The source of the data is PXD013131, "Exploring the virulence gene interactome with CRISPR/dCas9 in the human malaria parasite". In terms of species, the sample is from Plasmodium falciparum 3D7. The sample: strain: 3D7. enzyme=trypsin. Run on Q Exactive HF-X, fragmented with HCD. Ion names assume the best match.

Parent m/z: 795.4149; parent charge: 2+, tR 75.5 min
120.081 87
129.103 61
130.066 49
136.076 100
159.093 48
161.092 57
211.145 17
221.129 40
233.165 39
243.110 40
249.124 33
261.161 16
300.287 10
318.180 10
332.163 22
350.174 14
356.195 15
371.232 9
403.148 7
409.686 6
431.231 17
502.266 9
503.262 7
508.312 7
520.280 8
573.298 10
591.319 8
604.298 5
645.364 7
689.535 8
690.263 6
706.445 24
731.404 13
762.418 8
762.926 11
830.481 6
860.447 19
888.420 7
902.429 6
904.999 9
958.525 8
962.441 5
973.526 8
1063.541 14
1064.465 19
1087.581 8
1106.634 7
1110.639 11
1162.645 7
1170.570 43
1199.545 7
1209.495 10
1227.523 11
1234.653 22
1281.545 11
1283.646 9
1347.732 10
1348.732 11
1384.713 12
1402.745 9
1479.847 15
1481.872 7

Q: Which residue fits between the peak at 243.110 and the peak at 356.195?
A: The gap amounts to 113.085; the matching residue is leucine or isoleucine (L/I) at residue mass 113.084.

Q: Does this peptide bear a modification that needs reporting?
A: Negative.

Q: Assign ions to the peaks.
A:
ion	m/z
y(6)	731.404
y(7) +V	830.481
y(8) +Q	958.525
y(9) +E	1087.581
y(10) +F	1234.653
y(11) +I	1347.732
b(2) +NQ	243.110
b(3) +I	356.195
b(4) +F	503.262
imm(F)	120.081
y(11) iso1	1348.732

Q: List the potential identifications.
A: NQIFEQVSENLLR (99%)